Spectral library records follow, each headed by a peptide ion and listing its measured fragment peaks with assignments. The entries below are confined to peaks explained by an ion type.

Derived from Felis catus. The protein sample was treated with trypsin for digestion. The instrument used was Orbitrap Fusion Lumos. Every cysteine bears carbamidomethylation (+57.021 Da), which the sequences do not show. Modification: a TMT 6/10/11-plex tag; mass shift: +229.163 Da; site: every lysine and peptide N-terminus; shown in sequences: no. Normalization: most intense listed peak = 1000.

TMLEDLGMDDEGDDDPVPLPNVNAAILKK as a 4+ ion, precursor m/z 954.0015
169.133 , 106 int. PV-CO
183.148 , 135 int. PL-CO
197.128 , 65 int. PV
211.143 , 79 int. PL
212.102 , 114 int. PN
230.170 , 124 tag ion
311.170 , 63 int. PNV
331.217 , 46 b1
376.275 , 130 y1
417.125 , 29 int. DDEG
423.812 , 35 y3++
462.259 , 70 b2
480.353 , 42 y4++
496.248 , 28 int. PNVNA
509.331 , 103 y10+++
515.873 , 46 y5++
521.306 , 35 int. PLPNV
551.390 , 88 y6++
575.342 , 87 b3
608.411 , 124 y7++
657.946 , 114 y8++
676.390 , 32 a4
704.383 , 116 b4
714.969 , 81 y9++
733.531 , 50 y2
754.979 , 56 y10-NH3++
763.494 , 1000 y10++
819.409 , 374 b5
820.034 , 62 y11++
846.617 , 99 y3
860.050 , 55 y12-NH3++
868.561 , 606 y12++
932.493 , 197 b6
959.697 , 63 y4
966.620 , 66 y14++
989.514 , 230 b7
1030.738 , 35 y5
1101.770 , 74 y6
1120.552 , 76 b8
1215.816 , 117 y7
1235.577 , 96 b9
1350.608 , 69 b10
1479.651 , 52 b11
1525.979 , 92 y10
How sure: 99%

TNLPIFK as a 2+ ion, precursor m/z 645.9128
120.080 , 106 imm. F
211.143 , 31 int. LP
230.170 , 478 tag ion
303.222 , 59 a1
331.217 , 199 b1
376.275 , 247 y1
417.267 , 50 a2
445.259 , 456 b2
523.343 , 249 y2
530.349 , 421 a3
558.343 , 483 b3
636.429 , 75 y3
636.907 , 141 prec-H2O++
637.400 , 102 prec-NH3++
655.393 , 41 b4
733.479 , 1000 y4
740.484 , 56 a5
768.477 , 84 b5
846.561 , 117 y5
915.546 , 68 b6
960.604 , 146 y6
How sure: 99%

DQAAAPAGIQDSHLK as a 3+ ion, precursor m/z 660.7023
101.070 , 93 imm. Q
110.071 , 200 imm. H
169.096 , 43 int. AP
225.097 , 50 int. SH
226.118 , 198 int. PAG
230.169 , 260 tag ion
244.091 , 53 int. QD
313.712 , 184 y3++
339.201 , 42 int. PAGI
345.196 , 84 b1
357.228 , 91 y4++
376.275 , 718 y1
414.739 , 42 y5++
469.765 , 67 y6-H2O++
470.259 , 97 y6-NH3++
473.254 , 82 b2
478.770 , 52 y6++
489.358 , 505 y2
516.297 , 40 a3
535.312 , 39 y7++
544.291 , 230 b3
563.821 , 38 y8++
582.286 , 57 int. PAGIQD
587.333 , 50 a4
615.328 , 547 b4
626.417 , 236 y3
647.867 , 154 y10++
654.697 , 98 prec-H2O+++
658.371 , 90 a5
686.365 , 1000 b5
713.449 , 241 y4
746.370 , 71 b13++
826.457 , 42 a7
828.474 , 300 y5
854.455 , 162 b7
911.475 , 552 b8
939.505 , 87 y6-NH3
956.532 , 186 y6
996.566 , 47 a9
1024.559 , 177 b9
1126.632 , 53 y8
1152.620 , 39 b10
1197.670 , 41 y9
1267.642 , 76 b11
1294.720 , 54 y10
1354.667 , 73 b12
How sure: 99%

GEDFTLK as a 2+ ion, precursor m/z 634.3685
120.080 , 119 imm. F
230.169 , 1000 tag ion
287.191 , 79 b1
376.274 , 895 y1
388.238 , 128 a2
416.232 , 130 b2
489.358 , 479 y2
531.259 , 882 b3
590.405 , 88 y3
625.358 , 181 prec-H2O++
678.325 , 156 b4
737.473 , 510 y4
779.375 , 370 b5
852.497 , 165 y5
892.457 , 284 b6
How sure: 99%

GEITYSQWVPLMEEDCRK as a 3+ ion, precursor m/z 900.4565
136.075 , 201 imm. Y
159.091 , 791 imm. W
230.169 , 760 tag ion
346.706 , 493 y3++
376.275 , 781 y1
416.233 , 306 b2
529.317 , 259 b3
612.354 , 166 b4-H2O
630.364 , 574 b4
692.406 , 253 y3
703.851 , 659 y9++
793.424 , 315 b5
862.449 , 195 b6-H2O
990.506 , 262 b7-H2O
1008.517 , 992 b7
1065.525 , 138 y6
1194.595 , 252 b8
1293.661 , 223 b9
1389.676 , 247 y9-NH3
1406.693 , 1000 y9
How sure: 99%